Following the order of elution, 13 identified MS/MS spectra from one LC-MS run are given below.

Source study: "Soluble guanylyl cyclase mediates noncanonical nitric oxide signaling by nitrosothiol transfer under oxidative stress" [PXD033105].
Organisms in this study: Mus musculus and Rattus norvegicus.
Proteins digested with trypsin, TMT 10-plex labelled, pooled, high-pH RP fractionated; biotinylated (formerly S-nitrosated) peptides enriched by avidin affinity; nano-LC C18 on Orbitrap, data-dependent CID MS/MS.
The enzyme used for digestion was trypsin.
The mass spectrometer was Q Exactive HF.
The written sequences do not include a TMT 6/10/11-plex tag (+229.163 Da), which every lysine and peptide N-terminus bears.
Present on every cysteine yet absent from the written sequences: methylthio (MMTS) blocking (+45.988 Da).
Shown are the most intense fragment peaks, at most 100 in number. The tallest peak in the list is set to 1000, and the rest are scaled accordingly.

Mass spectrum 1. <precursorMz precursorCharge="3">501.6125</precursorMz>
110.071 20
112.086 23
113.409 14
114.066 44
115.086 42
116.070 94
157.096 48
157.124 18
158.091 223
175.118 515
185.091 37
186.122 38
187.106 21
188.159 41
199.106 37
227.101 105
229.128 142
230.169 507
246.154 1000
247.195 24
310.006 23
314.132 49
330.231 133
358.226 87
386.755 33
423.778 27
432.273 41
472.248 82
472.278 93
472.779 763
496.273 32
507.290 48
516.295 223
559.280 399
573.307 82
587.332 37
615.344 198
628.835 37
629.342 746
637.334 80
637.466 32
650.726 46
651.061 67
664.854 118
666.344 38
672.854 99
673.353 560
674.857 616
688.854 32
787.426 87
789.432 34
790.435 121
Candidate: QGKGDSPEAR, 98%
Modifications: only the fixed ones | Formula: C57[13C]8H109N17[15N]2O21 | Mass error: -6.5 ppm | Stretches of unproven order: G2-K3, G4-D5, P7-E8
Fragment annotation:
175.118 → y1 +R
246.154 → y2 +A
472.248 → y4 +PE
559.280 → y5 +S
573.307 → y9 2+
358.226 → b1 +Q
386.755 → b3 2+ +GK
472.779 → b5 2+ +GD
516.295 → b6 2+ +S
629.342 → b8 2+ +PE
664.854 → b9 2+ +A
158.091 → y1-NH3
229.128 → y2-NH3
507.290 → b6-H2O 2+
330.231 → a1
157.096 → int SP-CO
185.091 → int SP
199.106 → int PE-CO
227.101 → int PE
314.132 → int SPE
587.332 → int GKGD
112.086 → R-NH3 immonium
230.169 → tag ion

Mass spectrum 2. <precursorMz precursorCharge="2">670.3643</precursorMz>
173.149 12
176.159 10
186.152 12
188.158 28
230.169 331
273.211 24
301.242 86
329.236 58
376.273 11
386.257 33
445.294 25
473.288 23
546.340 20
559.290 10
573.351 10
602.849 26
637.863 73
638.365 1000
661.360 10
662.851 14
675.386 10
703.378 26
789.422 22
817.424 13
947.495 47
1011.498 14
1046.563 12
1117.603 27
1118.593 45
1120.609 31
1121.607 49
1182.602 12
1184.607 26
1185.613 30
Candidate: VGSTENM[Oxidation]K, 90%
Modifications: oxidation on M7 | Formula: C50[13C]8H100N12[15N]2O19S | Mass error: -5.9 ppm | Protein match: Microtubule-associated protein 4 (Map4, Q5M7W5) | Protein's organism: Rattus norvegicus | Stretches of unproven order: T4-E5
Fragment annotation:
376.273 → y1 +K
1011.498 → y7
329.236 → b1 +V
386.257 → b2 +G
473.288 → b3 +S
703.378 → b5 +TE
817.424 → b6 +N
573.351 → y3-CH4SO
947.495 → y7-CH4SO
301.242 → a1
445.294 → a3
675.386 → a5
789.422 → a6
638.365 → precursor-CH4SO 2+
661.360 → precursor-H2O 2+
230.169 → tag ion

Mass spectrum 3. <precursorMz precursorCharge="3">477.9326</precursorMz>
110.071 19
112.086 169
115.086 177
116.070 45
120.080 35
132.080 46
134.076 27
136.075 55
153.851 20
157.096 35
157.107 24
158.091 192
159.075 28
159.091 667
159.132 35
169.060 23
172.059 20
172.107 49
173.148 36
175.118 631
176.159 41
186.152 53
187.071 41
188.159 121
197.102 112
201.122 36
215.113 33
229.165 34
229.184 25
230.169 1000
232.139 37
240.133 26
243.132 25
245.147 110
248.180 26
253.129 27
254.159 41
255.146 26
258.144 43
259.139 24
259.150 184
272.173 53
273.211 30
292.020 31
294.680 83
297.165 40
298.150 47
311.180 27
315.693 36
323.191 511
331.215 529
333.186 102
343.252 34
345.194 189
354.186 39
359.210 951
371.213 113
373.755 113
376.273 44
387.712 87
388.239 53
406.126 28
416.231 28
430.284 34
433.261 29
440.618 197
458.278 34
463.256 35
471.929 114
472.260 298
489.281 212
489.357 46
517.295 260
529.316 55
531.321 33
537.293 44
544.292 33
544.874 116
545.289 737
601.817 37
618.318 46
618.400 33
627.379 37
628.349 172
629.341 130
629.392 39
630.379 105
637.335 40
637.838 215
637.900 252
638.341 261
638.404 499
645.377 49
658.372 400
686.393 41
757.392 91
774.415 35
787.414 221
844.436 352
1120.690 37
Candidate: EWIEGVTGRR, 99%
Modifications: only the fixed ones | Formula: C60[13C]4H103N18[15N]O18 | Mass error: -5.1 ppm | Stretches of unproven order: none
Fragment annotation:
175.118 → y1 +R
331.215 → y2 +R
388.239 → y3 +G
489.281 → y4 +T
245.147 → y4 2+
294.680 → y5 2+ +V
645.377 → y6 +G
323.191 → y6 2+
774.415 → y7 +E
387.712 → y7 2+
537.293 → y9 2+ +WI
359.210 → b1 +E
545.289 → b2 +W
658.372 → b3 +I
787.414 → b4 +E
844.436 → b5 +G
629.341 → b9 2+
157.107 → y1-H2O
158.091 → y1-NH3
371.213 → y3-NH3
628.349 → y6-NH3
757.392 → y7-NH3
517.295 → a2
630.379 → a3
471.929 → precursor-H2O 3+
472.260 → precursor-NH3 3+
157.096 → int GV
159.075 → int TG
169.060 → int EG-H2O
187.071 → int EG
201.122 → int VT
240.133 → int GVT-H2O
243.132 → int IE
258.144 → int GVT
112.086 → R-NH3 immonium
159.091 → W immonium
230.169 → tag ion

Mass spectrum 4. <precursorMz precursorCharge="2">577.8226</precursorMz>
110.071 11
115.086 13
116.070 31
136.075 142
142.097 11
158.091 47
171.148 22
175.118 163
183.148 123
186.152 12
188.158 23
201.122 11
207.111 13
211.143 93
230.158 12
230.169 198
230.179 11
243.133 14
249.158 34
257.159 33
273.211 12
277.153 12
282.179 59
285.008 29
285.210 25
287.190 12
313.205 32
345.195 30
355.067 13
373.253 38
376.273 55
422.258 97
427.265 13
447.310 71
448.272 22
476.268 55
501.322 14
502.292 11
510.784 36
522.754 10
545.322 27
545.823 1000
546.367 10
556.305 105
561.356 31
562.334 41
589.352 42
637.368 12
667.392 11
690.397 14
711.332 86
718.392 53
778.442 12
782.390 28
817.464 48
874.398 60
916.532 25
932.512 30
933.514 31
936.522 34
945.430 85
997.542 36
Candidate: M[Oxidation]YLEVVR, 90%
Modifications: oxidation on M1 | Formula: C49[13C]4H88N11[15N]O14S | Mass error: -5.3 ppm | Stretches of unproven order: Y2-L3
Fragment annotation:
175.118 → y1 +R
373.253 → y3 +VV
502.292 → y4 +E
778.442 → y6 +YL
782.390 → b4
158.091 → y1-NH3
257.159 → y2-NH3
476.268 → b2-CH4SO
589.352 → b3-CH4SO
718.392 → b4-CH4SO
817.464 → b5-CH4SO
916.532 → b6-CH4SO
545.823 → precursor-CH4SO 2+
136.075 → Y immonium
230.169 → tag ion

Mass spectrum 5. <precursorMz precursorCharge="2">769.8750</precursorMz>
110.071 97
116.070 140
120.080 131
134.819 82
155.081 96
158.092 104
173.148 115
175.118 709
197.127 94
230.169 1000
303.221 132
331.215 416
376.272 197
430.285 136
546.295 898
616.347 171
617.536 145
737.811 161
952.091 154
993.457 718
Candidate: TVGECLDATAQR, 90%
Modifications: only the fixed ones | Formula: C59[13C]4H108N17[15N]O22S2 | Mass error: -5.0 ppm | Stretches of unproven order: G3-E4, C5-D7, A8-Q11
Fragment annotation:
175.118 → y1 +R
546.295 → y5
331.215 → b1 +T
430.285 → b2 +V
616.347 → b4 +GE
993.457 → b7 +CLD
158.092 → y1-NH3
303.221 → a1
230.169 → tag ion

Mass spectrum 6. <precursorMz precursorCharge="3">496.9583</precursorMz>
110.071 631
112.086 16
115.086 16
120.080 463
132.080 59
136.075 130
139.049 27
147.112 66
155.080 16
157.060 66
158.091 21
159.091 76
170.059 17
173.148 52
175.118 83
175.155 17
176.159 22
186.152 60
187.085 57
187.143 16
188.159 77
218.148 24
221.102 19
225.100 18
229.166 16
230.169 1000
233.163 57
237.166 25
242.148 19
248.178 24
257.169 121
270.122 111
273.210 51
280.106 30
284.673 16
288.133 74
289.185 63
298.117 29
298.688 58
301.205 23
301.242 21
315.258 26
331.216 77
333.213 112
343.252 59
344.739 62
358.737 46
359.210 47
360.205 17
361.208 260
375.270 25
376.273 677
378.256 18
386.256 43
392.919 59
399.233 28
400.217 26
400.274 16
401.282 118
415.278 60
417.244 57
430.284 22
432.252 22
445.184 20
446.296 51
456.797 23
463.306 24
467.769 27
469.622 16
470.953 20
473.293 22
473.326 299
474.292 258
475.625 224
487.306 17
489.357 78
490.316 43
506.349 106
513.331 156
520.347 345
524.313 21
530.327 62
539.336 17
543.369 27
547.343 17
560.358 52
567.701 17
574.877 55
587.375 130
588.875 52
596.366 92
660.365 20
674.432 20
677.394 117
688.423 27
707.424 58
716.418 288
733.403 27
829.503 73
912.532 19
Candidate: MILEIM[Oxidation]HK, 99%
Modifications: oxidation on M6 | Formula: C61[13C]8H119N13[15N]2O16S2 | Mass error: -5.3 ppm | Stretches of unproven order: none
Fragment annotation:
376.273 → y1 +K
513.331 → y2 +H
257.169 → y2 2+
660.365 → y3 +M[Oxidation]
361.208 → b1 +M
474.292 → b2 +I
587.375 → b3 +L
716.418 → b4 +E
829.503 → b5 +I
596.366 → y3-CH4SO
912.532 → b6-CH4SO
333.213 → a1
446.296 → a2
688.423 → a4
475.625 → precursor-CH4SO 3+
110.071 → H immonium
230.169 → tag ion

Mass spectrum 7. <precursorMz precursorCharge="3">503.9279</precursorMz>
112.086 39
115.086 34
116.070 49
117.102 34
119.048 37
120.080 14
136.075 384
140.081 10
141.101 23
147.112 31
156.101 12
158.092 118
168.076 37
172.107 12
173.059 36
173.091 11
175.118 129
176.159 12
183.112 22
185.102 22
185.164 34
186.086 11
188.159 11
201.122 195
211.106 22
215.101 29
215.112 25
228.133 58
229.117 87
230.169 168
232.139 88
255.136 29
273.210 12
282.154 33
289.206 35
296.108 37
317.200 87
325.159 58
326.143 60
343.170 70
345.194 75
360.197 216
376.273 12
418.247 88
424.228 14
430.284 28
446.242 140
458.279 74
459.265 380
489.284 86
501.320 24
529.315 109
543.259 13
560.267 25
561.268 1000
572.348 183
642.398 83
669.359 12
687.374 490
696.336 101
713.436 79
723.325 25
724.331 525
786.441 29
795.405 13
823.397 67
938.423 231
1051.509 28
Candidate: SEDYVDIVQGR, 99%
Modifications: only the fixed ones | Formula: C62[13C]4H105N16[15N]O23 | Mass error: -3.6 ppm | Stretches of unproven order: none
Fragment annotation:
175.118 → y1 +R
232.139 → y2 +G
360.197 → y3 +Q
459.265 → y4 +V
572.348 → y5 +I
687.374 → y6 +D
786.441 → y7 +V
317.200 → b1 +S
446.242 → b2 +E
561.268 → b3 +D
724.331 → b4 +Y
823.397 → b5 +V
938.423 → b6 +D
1051.509 → b7 +I
158.092 → y1-NH3
215.112 → y2-NH3
343.170 → y3-NH3
669.359 → y6-H2O
543.259 → b3-H2O
289.206 → a1
418.247 → a2
696.336 → a4
795.405 → a5
186.086 → int QG
201.122 → int DI-CO
215.101 → int VD
228.133 → int VQ
229.117 → int DI
112.086 → R-NH3 immonium
136.075 → Y immonium
230.169 → tag ion

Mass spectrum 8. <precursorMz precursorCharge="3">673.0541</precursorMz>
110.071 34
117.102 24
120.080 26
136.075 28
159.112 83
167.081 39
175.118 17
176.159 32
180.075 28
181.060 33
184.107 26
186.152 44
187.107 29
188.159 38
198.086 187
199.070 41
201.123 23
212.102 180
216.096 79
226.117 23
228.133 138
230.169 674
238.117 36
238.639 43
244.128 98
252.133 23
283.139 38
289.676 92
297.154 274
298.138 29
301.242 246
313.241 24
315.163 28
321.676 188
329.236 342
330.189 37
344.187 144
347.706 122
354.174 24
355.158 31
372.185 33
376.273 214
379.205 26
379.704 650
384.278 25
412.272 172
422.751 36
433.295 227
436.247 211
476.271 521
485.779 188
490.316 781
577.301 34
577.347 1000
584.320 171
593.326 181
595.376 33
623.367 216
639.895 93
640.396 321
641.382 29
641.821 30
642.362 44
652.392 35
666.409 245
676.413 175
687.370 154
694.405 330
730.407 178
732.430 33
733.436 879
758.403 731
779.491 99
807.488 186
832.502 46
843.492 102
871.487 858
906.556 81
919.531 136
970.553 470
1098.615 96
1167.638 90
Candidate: VM[Oxidation]PNAIVQSVGVSGGK, 99%
Modifications: oxidation on M2 | Formula: C82[13C]8H155N21[15N]2O26S | Mass error: -1.9 ppm | Protein match: Apoptosis-inducing factor 1, mitochondrial (Aifm1, Q9JM53) | Protein's organism: Rattus norvegicus | Stretches of unproven order: P3-N4
Fragment annotation:
376.273 → y1 +K
433.295 → y2 +G
490.316 → y3 +G
577.347 → y4 +S
676.413 → y5 +V
733.436 → y6 +G
832.502 → y7 +V
919.531 → y8 +S
329.236 → b1 +V
476.271 → b2 +M[Oxidation]
687.370 → b4 +PN
758.403 → b5 +A
871.487 → b6 +I
970.553 → b7 +V
1098.615 → b8 +Q
412.272 → b2-CH4SO
623.367 → b4-CH4SO
694.405 → b5-CH4SO
807.488 → b6-CH4SO
906.556 → b7-CH4SO
1167.638 → b9-H2O
301.242 → a1
730.407 → a5
843.492 → a6
159.112 → int SV-CO
184.107 → int PN-CO
187.107 → int SV
198.086 → int QS-H2O
212.102 → int PN
216.096 → int QS
226.117 → int SVG-H2O
228.133 → int VQ
244.128 → int SVG
283.139 → int PNA
297.154 → int VQS-H2O
315.163 → int VQS
372.185 → int QSVG
230.169 → tag ion

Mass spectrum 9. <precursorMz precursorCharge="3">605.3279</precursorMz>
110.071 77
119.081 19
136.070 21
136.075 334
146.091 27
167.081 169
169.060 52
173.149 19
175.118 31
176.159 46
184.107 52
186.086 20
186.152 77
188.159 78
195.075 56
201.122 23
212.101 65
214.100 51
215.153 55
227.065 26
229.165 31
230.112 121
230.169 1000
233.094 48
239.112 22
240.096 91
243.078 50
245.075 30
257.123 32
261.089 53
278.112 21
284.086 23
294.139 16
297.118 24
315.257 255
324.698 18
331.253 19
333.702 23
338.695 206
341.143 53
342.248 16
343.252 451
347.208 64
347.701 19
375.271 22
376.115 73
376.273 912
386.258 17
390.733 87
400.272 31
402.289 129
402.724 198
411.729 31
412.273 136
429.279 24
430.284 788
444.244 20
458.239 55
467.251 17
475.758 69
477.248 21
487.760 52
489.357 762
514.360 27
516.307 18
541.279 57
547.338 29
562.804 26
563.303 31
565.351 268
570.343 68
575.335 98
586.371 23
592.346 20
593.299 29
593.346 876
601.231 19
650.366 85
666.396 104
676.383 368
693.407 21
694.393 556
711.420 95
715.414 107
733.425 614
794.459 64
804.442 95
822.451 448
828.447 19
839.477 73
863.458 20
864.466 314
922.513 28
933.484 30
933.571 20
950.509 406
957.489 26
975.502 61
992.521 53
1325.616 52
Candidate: LSYTQQMEDLK, 99%
Modifications: only the fixed ones | Formula: C74[13C]8H134N16[15N]2O25S | Mass error: -4.3 ppm | Stretches of unproven order: E8-D9
Fragment annotation:
376.273 → y1 +K
489.357 → y2 +L
733.425 → y4 +ED
864.466 → y5 +M
992.521 → y6 +Q
343.252 → b1 +L
430.284 → b2 +S
593.346 → b3 +Y
694.393 → b4 +T
822.451 → b5 +Q
950.509 → b6 +Q
1325.616 → b9 +MED
586.371 → y3-H2O
715.414 → y4-H2O
975.502 → y6-NH3
487.760 → y6-H2O 2+
412.273 → b2-H2O
575.335 → b3-H2O
676.383 → b4-H2O
804.442 → b5-H2O
933.484 → b6-NH3
315.257 → a1
402.289 → a2
565.351 → a3
666.396 → a4
794.459 → a5
922.513 → a6
212.101 → int TQ-H2O
227.065 → int ED-H2O
230.112 → int TQ
233.094 → int ME-CO
243.078 → int ME-H2O
245.075 → int ED
257.123 → int QQ
261.089 → int ME
376.115 → int MED
136.075 → Y immonium
230.169 → tag ion

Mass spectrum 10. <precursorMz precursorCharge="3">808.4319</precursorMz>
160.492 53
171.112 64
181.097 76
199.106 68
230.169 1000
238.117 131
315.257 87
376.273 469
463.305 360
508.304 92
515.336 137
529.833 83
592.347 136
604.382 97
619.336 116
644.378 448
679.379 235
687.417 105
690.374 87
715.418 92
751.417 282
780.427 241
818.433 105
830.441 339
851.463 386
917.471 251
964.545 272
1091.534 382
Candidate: LTAEADSSSPTGILATSESK, 99%
Modifications: only the fixed ones | Formula: C97[13C]8H177N23[15N]2O39 | Mass error: -4.4 ppm | Stretches of unproven order: L1-A3, P10-I13
Fragment annotation:
376.273 → y1 +K
463.305 → y2 +S
592.347 → y3 +E
679.379 → y4 +S
780.427 → y5 +T
851.463 → y6 +A
964.545 → y7 +L
515.336 → b3 +LTA
644.378 → b4 +E
715.418 → b5 +A
830.441 → b6 +D
917.471 → b7 +S
1091.534 → b9 +SS
315.257 → a1
687.417 → a5
171.112 → int GI
181.097 → int PT-H2O
199.106 → int PT
230.169 → tag ion

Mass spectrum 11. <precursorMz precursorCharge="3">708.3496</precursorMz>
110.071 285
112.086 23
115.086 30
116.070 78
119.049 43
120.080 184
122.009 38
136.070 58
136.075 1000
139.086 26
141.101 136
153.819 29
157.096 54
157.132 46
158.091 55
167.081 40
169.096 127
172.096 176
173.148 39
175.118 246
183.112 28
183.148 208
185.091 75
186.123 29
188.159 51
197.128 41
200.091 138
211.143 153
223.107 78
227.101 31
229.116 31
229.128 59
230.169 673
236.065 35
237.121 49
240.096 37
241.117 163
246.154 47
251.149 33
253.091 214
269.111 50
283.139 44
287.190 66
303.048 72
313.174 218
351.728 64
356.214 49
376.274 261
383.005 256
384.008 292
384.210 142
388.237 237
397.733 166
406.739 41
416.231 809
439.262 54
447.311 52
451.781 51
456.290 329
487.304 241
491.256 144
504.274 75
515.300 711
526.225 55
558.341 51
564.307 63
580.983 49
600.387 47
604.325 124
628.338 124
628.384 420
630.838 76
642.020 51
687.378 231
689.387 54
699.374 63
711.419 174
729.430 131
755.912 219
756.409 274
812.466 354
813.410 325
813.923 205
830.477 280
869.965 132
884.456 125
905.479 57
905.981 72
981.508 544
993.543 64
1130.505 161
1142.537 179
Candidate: GEVITTYCPANNEPIAR, 99%
Modifications: only the fixed ones | Formula: C88[13C]4H148N23[15N]O29S2 | Mass error: -5.7 ppm | Stretches of unproven order: N12-E13, P14-I15
Fragment annotation:
175.118 → y1 +R
246.154 → y2 +A
456.290 → y4 +PI
699.374 → y6 +NE
813.410 → y7 +N
884.456 → y8 +A
981.508 → y9 +P
491.256 → y9 2+
1130.505 → y10 +C
287.190 → b1 +G
416.231 → b2 +E
515.300 → b3 +V
628.384 → b4 +I
729.430 → b5 +T
830.477 → b6 +T
993.543 → b7 +Y
1142.537 → b8 +C
158.091 → y1-NH3
229.128 → y2-NH3
439.262 → y4-NH3
711.419 → b5-H2O
812.466 → b6-H2O
388.237 → a2
487.304 → a3
600.387 → a4
141.101 → int PA-CO
169.096 → int PA
183.148 → int PI-CO
211.143 → int PI
227.101 → int EP
229.116 → int EV
283.139 → int PAN
526.225 → int PANNE
112.086 → R-NH3 immonium
136.075 → Y immonium
230.169 → tag ion

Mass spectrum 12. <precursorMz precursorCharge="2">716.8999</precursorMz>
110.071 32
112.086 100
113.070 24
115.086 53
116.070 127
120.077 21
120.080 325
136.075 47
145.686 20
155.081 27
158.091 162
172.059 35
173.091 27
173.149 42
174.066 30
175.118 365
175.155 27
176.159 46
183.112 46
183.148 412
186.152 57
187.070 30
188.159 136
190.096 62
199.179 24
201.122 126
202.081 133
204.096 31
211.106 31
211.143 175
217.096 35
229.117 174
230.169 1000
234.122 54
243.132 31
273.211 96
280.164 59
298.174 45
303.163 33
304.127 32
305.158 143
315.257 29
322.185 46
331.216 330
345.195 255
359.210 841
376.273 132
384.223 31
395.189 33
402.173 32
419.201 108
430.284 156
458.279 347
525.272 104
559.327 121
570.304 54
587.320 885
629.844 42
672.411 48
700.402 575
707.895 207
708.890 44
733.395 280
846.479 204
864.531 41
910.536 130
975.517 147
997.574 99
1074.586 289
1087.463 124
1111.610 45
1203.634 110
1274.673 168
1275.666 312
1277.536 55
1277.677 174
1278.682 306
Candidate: EVELPLSNFR, 99%
Modifications: only the fixed ones | Formula: C62[13C]4H106N15[15N]O19 | Mass error: -5.0 ppm | Stretches of unproven order: P5-L6
Fragment annotation:
175.118 → y1 +R
322.185 → y2 +F
733.395 → y6
846.479 → y7 +L
975.517 → y8 +E
1074.586 → y9 +V
359.210 → b1 +E
458.279 → b2 +V
587.320 → b3 +E
700.402 → b4 +L
910.536 → b6 +PL
997.574 → b7 +S
1111.610 → b8 +N
158.091 → y1-NH3
305.158 → y2-NH3
419.201 → y3-NH3
331.216 → a1
430.284 → a2
559.327 → a3
672.411 → a4
707.895 → precursor-H2O 2+
183.112 → int LS-H2O
183.148 → int LP-CO
201.122 → int LS
202.081 → int SN
211.106 → int VE-H2O
211.143 → int LP
229.117 → int VE
243.132 → int EL
280.164 → int PLS-H2O
298.174 → int PLS
112.086 → R-NH3 immonium
120.080 → F immonium
230.169 → tag ion

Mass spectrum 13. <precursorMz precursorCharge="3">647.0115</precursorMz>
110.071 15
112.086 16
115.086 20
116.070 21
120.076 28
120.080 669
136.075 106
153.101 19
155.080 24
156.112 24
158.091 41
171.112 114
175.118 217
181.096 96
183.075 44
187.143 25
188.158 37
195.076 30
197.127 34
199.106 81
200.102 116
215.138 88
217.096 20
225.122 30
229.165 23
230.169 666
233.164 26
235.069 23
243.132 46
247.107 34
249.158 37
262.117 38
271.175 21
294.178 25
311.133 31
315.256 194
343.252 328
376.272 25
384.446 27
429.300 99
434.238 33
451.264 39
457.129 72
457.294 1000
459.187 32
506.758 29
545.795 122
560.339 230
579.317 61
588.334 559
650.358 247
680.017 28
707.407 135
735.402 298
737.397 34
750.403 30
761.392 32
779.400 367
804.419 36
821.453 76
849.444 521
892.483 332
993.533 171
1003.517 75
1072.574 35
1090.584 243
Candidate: INMFNPTLEAQYIR, 99%
Modifications: only the fixed ones | Formula: C85[13C]4H140N21[15N]O24S | Mass error: -5.6 ppm | Protein match: Lactadherin (Mfge8, P70490) | Protein's organism: Rattus norvegicus | Stretches of unproven order: Y12-I13
Fragment annotation:
175.118 → y1 +R
451.264 → y3 +YI
579.317 → y4 +Q
650.358 → y5 +A
779.400 → y6 +E
892.483 → y7 +L
993.533 → y8 +T
1090.584 → y9 +P
545.795 → y9 2+
343.252 → b1 +I
457.294 → b2 +N
588.334 → b3 +M
735.402 → b4 +F
849.444 → b5 +N
158.091 → y1-NH3
271.175 → y2-NH3
434.238 → y3-NH3
761.392 → y6-H2O
1072.574 → y9-H2O
315.256 → a1
429.300 → a2
560.339 → a3
707.407 → a4
821.453 → a5
171.112 → int PT-CO
181.096 → int PT-H2O
187.143 → int TL-CO
197.127 → int TL-H2O
199.106 → int PT
200.102 → int AQ
215.138 → int TL
225.122 → int LE-H2O
243.132 → int LE
262.117 → int FN
112.086 → R-NH3 immonium
120.080 → F immonium
136.075 → Y immonium
230.169 → tag ion